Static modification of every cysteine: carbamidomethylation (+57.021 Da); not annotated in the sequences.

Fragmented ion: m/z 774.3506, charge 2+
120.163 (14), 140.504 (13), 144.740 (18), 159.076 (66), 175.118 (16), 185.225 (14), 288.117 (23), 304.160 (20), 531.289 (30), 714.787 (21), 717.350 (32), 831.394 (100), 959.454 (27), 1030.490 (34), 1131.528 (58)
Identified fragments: y8 = 831.394; b2 = 159.076; y11 = 1131.528; y10 = 1030.490; y7 = 717.350; y5 = 531.289; y9 = 959.454; b3 = 288.117; y2 = 304.160; y1 = 175.118
Leading candidate: SAEETAQNGEGAVER (0.99)
Monoisotopic mass: 1546.6859 Da; Protein: Cap-specific mRNA (nucleoside-2'-O-)-methyltransferase 2 (TGGT1_278500, S7UZR2); Protein positions: 581-595; Taxon: Toxoplasma gondii; Neutral mass: 1546.687 Da; Stretches of unproven order: S1-A2, G9-E10, G11-V13

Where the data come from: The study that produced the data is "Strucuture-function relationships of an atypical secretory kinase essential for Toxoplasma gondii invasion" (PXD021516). The sample derives from Toxoplasma gondii GT1. Enzyme used for proteolysis: trypsin. Acquired on Q Exactive Plus.